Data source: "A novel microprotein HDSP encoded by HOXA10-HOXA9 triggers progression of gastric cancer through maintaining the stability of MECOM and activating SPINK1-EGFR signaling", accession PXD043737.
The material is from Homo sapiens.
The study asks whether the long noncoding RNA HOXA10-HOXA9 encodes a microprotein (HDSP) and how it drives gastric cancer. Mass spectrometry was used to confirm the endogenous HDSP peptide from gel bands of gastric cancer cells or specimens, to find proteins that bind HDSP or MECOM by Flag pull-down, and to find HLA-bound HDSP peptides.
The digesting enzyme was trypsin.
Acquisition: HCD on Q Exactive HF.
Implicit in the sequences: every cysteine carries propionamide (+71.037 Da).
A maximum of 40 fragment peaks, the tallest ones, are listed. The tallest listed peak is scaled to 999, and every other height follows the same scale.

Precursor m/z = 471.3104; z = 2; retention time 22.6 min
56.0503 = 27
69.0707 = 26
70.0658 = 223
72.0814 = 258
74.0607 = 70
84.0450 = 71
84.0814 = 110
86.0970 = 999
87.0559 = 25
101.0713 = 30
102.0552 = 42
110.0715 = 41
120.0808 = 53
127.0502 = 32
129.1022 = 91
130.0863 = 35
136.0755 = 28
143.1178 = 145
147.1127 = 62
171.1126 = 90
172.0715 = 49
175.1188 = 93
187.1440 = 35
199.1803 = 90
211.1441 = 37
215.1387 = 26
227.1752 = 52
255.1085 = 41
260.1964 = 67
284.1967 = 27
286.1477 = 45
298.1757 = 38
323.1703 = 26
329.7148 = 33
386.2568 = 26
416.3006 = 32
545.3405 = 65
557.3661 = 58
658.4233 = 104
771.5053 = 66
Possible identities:
1. AVILELKR, strong, 95%
Molecular formula: C43H80N12O11
Theoretical neutral mass: 940.6070 Da
Matched intensity: 66%
Source protein: Thimet oligopeptidase (THOP1, P52888)
Species: Homo sapiens
Measured neutral mass: 940.606 Da
Residues whose order the peaks leave open: A1-V2, L6-K7
Fragment matches: 175.12: y1 +R | 416.30: y3 +LK | 545.34: y4 +E | 658.42: y5 +L | 329.71: y5²⁺ | 771.51: y6 +I | 386.26: y6²⁺ | 171.11: b2 +AV | 284.20: b3 +I | 143.12: a2 | 199.18: int. IL-CO | 227.18: int. IL | 72.08: immonium V | 84.05: immonium E-H2O | 84.08: immonium K-NH3 | 86.10: immonium L/I | 102.06: immonium E